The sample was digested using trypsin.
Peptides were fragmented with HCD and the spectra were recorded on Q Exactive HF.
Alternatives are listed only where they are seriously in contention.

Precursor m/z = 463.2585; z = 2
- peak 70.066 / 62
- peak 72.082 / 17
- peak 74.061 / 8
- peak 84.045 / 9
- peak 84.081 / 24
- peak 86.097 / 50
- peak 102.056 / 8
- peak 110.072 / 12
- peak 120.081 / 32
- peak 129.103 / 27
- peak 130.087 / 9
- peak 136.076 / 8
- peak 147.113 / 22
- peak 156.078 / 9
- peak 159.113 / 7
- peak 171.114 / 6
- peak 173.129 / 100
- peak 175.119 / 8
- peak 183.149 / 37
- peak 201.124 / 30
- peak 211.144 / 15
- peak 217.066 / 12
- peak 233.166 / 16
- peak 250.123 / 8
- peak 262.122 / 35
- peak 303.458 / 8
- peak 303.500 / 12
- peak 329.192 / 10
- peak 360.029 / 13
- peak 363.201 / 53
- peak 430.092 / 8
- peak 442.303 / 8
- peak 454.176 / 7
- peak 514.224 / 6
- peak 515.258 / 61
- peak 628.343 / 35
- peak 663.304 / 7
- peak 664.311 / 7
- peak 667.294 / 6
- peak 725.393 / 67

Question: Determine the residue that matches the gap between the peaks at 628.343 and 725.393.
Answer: A gap of 97.050 fits proline (P), residue mass 97.053.

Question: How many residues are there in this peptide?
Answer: A total of 9 residues.

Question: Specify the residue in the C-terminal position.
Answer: Arginine (R).

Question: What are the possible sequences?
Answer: TVPLGEGPR
Match confidence: secure
Other possibilities: none

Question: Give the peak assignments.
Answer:
m/z 173.129: a(2)
m/z 725.393: y(7)
m/z 70.066: imm. P
m/z 515.258: y(5)
m/z 363.201: y(7)^2+
m/z 86.097: imm. L/I
m/z 183.149: internal PL-28
m/z 628.343: y(6)
m/z 201.124: b(2)
m/z 72.082: imm. V
m/z 211.144: internal PL
m/z 329.192: y(3)
m/z 84.045: imm. E-18
m/z 74.061: a(1)
m/z 175.119: y(1)
m/z 102.056: imm. E
m/z 171.114: internal LG

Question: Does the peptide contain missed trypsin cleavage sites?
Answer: Zero.

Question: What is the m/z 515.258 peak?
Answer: The signal at m/z 515.258 corresponds to y(5), namely the last 5 residues (GEGPR), charge 1+.